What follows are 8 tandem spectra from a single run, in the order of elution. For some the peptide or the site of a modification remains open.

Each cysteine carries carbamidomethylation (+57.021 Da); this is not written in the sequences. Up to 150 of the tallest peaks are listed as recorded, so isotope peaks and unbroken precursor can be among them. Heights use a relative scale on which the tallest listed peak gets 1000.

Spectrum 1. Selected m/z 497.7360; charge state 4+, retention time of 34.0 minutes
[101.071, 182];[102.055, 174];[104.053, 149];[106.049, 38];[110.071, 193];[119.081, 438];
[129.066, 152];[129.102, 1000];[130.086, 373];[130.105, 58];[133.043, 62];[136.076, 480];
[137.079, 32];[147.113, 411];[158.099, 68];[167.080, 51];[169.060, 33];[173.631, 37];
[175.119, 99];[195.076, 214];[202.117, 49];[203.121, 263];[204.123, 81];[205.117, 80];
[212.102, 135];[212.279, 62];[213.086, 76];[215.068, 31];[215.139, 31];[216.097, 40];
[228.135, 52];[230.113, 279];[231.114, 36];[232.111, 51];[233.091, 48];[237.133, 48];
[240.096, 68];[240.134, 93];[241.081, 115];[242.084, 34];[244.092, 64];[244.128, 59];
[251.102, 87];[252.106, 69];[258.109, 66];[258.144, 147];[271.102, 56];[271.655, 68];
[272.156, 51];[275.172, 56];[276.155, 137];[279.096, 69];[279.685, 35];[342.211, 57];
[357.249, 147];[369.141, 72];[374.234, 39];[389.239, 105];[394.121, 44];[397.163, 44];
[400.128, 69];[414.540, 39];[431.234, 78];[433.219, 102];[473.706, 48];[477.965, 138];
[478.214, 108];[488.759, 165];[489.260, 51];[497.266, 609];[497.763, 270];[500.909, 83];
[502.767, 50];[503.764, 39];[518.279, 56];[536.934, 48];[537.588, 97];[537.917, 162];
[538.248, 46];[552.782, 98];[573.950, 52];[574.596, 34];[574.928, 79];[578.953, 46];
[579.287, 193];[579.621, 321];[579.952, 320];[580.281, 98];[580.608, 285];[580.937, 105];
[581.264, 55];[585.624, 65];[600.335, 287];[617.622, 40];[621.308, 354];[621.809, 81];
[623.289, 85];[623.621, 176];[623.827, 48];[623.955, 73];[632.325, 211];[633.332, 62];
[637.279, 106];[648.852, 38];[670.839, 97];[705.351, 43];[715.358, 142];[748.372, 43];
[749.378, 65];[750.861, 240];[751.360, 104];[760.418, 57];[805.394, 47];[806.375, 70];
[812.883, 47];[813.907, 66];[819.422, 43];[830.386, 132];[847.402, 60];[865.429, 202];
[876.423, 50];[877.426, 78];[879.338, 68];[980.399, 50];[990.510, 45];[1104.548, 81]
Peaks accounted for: no ion series assigned
Sequences that fit: no confident match

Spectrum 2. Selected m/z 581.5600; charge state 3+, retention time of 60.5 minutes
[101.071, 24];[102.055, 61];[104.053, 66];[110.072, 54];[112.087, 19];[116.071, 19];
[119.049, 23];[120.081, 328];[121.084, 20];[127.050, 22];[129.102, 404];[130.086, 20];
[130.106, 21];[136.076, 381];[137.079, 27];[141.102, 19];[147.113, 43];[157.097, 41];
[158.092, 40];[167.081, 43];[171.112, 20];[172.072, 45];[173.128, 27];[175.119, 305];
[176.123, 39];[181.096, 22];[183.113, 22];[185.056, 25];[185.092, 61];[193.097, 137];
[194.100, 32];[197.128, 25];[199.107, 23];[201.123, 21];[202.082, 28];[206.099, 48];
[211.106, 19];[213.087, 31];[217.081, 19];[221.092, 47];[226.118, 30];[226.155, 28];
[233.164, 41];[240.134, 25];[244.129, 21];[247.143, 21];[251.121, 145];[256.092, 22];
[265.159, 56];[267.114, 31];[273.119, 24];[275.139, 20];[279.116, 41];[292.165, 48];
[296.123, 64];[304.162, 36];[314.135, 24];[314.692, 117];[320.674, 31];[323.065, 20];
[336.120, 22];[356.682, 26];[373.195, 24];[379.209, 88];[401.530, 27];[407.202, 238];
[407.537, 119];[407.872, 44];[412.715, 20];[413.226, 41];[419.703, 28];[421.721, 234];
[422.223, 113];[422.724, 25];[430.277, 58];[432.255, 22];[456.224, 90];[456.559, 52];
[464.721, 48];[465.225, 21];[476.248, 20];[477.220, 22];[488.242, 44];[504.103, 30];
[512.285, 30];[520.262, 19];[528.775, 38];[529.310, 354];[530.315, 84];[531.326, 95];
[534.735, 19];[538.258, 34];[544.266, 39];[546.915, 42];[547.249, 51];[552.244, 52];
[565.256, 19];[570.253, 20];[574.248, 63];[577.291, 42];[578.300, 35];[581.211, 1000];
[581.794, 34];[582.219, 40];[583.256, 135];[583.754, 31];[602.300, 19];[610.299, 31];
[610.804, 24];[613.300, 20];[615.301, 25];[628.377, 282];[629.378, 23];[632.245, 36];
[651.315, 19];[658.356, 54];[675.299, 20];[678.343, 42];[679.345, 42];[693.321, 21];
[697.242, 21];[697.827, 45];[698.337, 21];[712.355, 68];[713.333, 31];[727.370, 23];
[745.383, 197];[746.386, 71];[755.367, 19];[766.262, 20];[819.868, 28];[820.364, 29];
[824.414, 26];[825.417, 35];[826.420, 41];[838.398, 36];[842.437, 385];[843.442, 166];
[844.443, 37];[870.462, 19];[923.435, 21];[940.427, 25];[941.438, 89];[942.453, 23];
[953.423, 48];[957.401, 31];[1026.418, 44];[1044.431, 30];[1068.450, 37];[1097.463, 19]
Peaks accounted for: no ion series assigned
Sequences that fit: no confident match

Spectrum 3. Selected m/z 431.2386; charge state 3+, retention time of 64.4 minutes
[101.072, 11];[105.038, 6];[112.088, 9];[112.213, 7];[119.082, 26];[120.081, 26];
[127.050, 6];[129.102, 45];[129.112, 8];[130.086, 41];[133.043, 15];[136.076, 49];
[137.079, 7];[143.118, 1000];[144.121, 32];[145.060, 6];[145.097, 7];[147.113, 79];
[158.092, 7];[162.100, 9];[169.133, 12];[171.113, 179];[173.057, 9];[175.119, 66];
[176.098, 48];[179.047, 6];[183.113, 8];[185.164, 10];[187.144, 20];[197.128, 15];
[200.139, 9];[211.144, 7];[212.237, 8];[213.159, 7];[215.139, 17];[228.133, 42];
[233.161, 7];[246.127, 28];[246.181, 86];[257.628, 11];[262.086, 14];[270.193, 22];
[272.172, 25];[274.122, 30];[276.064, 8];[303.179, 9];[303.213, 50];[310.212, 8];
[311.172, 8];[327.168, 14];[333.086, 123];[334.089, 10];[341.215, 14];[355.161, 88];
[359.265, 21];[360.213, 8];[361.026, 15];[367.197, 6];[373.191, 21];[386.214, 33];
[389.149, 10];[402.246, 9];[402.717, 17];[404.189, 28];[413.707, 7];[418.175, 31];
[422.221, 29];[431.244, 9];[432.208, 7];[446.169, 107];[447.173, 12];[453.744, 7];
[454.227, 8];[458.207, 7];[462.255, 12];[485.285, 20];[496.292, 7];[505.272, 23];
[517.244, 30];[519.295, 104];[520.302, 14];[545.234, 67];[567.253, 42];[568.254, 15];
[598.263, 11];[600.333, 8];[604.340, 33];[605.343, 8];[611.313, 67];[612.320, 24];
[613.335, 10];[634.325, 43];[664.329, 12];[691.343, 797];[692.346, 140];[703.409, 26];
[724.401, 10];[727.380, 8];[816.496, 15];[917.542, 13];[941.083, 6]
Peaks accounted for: 175.119 [y1], 303.213 [y2], 505.272 [y4], 604.340 [y5], 703.409 [y6], 816.496 [y7], 917.542 [y8], 262.086 [b2], 158.092 [y1-NH3], 458.207 [b4-H2O], 112.088 [imm(R-NH3)], 129.112 [imm(R)], 133.043 [imm(C(cam))], 605.343 [y5 M+1]
Sequences that fit:
- TCITLVVSDKR: 0.90
PTMs: only the fixed ones
Probable second peptide in the scan: RLPEDLYNDR (3+), giving 270.193 [b2], 404.189 [y3], 567.253 [y4], 611.313 [b5], 724.401 [b6]

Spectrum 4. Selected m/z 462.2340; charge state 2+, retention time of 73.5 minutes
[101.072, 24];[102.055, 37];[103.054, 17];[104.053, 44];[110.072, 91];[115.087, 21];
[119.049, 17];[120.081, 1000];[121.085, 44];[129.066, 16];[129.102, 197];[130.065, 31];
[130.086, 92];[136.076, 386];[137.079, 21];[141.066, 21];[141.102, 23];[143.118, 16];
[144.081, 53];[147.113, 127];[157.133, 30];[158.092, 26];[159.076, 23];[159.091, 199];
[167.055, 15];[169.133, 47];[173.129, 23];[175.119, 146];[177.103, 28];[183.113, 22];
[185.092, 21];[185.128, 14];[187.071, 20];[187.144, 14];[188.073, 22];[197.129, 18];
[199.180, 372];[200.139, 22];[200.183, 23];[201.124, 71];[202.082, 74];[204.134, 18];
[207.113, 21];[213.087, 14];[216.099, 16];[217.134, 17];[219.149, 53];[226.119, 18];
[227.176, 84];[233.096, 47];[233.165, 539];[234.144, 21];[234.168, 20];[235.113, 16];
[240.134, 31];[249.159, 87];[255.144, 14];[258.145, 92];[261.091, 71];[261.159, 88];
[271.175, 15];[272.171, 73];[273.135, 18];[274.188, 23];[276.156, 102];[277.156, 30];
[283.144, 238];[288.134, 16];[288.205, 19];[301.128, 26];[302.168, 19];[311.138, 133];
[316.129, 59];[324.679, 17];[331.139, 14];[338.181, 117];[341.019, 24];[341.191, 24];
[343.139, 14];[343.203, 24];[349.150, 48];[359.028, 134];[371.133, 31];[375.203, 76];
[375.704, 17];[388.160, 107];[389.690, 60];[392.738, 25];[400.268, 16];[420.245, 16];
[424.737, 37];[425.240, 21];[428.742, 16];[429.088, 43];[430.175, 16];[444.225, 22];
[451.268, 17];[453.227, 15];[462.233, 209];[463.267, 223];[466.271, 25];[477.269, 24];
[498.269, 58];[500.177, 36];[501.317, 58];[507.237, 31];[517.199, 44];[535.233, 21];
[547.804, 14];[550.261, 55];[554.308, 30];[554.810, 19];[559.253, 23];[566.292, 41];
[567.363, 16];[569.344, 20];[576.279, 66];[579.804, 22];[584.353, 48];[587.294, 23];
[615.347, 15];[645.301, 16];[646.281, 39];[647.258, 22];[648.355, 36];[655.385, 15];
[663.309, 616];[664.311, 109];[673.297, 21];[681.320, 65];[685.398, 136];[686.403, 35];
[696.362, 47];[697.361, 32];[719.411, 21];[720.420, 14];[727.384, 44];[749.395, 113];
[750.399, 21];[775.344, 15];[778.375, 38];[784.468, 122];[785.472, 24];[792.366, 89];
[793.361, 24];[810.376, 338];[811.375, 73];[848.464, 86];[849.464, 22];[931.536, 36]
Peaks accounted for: 147.113 [y1], 276.156 [y2], 576.279 [y4], 663.309 [y5], 810.376 [y6], 261.159 [b2], 129.102 [y1-H2O], 130.086 [y1-NH3], 258.145 [y2-H2O], 559.253 [y4-NH3], 645.301 [y5-H2O], 646.281 [y5-NH3], 792.366 [y6-H2O], 444.225 [b4-H2O], 233.165 [a2], 453.227 [precursor-H2O^2], 462.233 [precursor^2], 202.082 [internal-SN], 273.135 [internal-NW-CO], 288.134 [internal-WE-CO], 301.128 [internal-NW], 316.129 [internal-WE], 331.139 [internal-FSN-H2O], 349.150 [internal-FSN], 388.160 [internal-SNW], 430.175 [internal-NWE], 535.233 [internal-FSNW], 102.055 [imm(E)], 120.081 [imm(F)], 159.091 [imm(W)], 121.085 [imm(F) M+1], 234.168 [a2 M+1], 664.311 [y5 M+1], 811.375 [y6 M+1]
Sequences that fit:
- LFSNWEK: 0.85
PTMs: none
Probable second peptide in the scan: IIYFVTM[Oxidation]TKPR (3+), giving 175.119 [y1], 227.176 [b2], 272.171 [y2], 400.268 [y3], 501.317 [y4], 749.395 [y6], 848.464 [y7]

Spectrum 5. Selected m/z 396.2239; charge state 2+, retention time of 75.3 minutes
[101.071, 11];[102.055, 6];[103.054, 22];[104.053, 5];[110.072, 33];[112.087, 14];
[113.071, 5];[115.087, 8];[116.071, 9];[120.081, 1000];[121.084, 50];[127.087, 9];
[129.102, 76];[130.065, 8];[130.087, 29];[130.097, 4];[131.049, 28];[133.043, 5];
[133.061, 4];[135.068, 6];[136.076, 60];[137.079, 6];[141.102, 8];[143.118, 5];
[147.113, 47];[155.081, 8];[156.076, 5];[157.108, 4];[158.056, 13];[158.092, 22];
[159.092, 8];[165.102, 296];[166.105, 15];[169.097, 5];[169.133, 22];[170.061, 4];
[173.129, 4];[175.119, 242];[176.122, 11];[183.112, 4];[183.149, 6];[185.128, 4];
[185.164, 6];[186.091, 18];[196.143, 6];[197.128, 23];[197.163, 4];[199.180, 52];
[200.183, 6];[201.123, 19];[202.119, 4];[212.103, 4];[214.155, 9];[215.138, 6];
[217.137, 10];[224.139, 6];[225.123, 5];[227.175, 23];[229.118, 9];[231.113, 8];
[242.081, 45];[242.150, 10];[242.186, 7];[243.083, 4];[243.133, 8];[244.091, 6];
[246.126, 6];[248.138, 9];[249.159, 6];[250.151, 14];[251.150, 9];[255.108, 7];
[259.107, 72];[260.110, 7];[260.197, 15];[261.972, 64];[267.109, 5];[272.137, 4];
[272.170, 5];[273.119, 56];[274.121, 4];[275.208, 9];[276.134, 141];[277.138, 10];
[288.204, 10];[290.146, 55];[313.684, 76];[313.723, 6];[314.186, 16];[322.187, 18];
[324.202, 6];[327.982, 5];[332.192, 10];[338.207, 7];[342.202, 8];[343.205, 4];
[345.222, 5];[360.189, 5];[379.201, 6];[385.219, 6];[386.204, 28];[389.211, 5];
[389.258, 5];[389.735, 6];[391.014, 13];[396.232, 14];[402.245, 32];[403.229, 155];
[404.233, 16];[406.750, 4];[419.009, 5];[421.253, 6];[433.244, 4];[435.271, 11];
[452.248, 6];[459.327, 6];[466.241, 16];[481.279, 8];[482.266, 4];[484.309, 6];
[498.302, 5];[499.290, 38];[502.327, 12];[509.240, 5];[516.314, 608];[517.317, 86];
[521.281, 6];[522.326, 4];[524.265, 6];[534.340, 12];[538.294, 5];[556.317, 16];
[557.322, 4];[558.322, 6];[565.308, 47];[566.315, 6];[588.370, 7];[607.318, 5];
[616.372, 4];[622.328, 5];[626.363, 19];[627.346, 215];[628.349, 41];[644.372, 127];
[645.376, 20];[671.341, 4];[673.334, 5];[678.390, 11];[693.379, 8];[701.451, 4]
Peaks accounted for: no ion series assigned
Sequences that fit: no reliable match

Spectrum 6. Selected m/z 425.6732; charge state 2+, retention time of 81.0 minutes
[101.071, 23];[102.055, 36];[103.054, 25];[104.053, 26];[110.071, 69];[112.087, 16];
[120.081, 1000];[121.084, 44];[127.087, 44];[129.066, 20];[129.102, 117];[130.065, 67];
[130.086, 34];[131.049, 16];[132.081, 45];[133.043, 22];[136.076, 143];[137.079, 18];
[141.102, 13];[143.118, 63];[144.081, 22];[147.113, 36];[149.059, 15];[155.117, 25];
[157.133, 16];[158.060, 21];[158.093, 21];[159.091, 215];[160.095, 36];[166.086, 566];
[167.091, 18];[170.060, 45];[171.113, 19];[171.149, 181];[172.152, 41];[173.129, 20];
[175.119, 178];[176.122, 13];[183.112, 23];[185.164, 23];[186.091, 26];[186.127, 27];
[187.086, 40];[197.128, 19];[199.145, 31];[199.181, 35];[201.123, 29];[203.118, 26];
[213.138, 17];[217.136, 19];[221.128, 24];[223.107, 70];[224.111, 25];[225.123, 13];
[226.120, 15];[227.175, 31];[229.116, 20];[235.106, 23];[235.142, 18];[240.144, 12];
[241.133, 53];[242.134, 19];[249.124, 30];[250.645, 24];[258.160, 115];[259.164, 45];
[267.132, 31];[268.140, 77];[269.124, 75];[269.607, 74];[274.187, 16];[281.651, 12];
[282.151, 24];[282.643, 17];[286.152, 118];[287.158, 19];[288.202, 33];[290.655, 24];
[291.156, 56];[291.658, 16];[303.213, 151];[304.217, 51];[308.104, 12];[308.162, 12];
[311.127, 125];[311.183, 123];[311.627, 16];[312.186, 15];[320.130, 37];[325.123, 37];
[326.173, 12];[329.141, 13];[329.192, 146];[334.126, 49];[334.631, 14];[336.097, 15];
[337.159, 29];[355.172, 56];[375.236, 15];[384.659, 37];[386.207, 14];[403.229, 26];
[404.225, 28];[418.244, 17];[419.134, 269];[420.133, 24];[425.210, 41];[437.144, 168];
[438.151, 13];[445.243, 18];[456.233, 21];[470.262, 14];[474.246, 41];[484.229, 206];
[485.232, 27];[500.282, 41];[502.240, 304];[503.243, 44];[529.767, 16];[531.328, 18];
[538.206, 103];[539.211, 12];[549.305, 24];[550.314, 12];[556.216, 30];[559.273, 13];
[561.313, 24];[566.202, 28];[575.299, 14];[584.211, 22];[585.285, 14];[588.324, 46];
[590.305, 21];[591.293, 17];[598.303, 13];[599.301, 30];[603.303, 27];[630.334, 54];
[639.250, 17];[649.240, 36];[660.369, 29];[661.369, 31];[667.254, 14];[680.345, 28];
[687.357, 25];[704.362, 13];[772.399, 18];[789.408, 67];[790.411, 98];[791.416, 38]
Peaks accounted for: no ion series assigned
Sequences that fit: no peptide assigned

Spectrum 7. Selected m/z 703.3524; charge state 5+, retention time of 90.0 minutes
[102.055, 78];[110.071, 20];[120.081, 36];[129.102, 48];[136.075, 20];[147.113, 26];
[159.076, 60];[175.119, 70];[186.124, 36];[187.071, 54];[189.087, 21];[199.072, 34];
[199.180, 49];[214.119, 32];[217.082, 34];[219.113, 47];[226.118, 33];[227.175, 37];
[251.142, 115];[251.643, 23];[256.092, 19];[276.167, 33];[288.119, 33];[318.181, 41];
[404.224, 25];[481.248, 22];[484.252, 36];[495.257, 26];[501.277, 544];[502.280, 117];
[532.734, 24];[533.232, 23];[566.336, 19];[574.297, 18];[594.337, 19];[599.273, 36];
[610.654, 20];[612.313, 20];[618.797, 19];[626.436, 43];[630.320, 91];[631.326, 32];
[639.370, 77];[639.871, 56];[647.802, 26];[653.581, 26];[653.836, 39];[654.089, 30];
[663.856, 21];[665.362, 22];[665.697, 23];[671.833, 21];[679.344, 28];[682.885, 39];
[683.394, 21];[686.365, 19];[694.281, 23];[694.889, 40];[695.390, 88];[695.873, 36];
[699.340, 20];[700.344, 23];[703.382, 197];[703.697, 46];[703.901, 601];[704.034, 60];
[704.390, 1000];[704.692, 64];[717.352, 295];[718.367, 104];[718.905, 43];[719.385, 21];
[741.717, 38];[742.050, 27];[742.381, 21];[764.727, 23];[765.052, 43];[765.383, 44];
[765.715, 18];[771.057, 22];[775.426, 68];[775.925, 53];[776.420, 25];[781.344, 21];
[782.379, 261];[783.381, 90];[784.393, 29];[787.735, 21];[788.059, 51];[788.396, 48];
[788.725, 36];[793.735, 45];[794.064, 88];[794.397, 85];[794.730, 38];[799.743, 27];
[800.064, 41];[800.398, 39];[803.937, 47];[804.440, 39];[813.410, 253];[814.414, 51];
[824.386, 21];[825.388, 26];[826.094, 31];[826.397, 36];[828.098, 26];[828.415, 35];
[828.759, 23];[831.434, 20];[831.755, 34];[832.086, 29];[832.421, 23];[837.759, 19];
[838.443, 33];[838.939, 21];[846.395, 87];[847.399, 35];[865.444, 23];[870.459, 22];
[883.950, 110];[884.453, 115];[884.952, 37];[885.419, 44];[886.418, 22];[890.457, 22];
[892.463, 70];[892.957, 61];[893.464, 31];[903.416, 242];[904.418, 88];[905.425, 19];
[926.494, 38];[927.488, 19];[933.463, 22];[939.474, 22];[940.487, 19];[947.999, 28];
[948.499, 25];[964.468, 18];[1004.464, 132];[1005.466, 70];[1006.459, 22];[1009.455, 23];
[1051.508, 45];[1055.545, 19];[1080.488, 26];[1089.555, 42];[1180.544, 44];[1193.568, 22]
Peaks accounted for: no ion series assigned
Sequences that fit: none found

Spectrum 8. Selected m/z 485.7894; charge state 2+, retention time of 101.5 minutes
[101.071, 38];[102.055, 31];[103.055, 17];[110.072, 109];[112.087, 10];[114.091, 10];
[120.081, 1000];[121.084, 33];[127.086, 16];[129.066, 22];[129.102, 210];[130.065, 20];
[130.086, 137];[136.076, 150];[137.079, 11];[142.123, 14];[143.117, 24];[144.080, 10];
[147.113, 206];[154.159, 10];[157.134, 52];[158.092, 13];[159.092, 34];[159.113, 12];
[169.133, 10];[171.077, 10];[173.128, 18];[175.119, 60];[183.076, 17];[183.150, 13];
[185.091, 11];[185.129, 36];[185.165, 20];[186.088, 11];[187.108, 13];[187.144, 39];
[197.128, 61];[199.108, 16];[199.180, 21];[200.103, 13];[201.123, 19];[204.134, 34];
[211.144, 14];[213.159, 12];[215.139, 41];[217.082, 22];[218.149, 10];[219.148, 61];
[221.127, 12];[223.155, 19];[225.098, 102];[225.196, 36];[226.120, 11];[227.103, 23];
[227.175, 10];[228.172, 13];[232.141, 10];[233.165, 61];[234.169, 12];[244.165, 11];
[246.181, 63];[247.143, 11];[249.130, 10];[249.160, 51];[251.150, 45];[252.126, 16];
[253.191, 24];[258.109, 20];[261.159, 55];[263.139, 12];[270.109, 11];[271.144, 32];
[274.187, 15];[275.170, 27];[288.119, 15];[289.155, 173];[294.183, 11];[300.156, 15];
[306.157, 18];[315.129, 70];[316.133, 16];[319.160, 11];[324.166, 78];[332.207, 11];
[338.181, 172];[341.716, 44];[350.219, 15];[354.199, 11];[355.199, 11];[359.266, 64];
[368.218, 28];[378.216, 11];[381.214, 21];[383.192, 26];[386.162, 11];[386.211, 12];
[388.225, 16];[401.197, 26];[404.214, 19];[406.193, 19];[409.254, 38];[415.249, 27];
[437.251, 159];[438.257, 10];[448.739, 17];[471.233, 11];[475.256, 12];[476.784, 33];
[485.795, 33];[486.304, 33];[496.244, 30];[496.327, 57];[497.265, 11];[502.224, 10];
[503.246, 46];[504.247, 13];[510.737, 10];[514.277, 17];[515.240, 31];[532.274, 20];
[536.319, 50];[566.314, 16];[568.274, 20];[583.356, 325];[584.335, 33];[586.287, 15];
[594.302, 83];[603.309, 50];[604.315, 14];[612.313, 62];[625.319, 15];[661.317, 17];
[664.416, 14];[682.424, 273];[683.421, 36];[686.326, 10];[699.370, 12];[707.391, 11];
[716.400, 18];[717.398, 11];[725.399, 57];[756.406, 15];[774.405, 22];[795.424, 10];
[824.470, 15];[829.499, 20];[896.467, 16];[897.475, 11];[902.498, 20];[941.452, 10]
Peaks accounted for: no ion series assigned
Sequences that fit: unassigned

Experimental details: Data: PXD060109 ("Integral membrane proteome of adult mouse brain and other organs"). The sample derives from Mus musculus. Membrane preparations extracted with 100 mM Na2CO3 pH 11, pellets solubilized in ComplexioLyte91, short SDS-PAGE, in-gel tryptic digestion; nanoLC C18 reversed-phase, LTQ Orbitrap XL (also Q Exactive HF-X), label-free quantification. Experimental condition: genotype: wild type; material: kidney; extract: integral membrane fraction (carbonate-extracted); time: adult. Digestion: trypsin.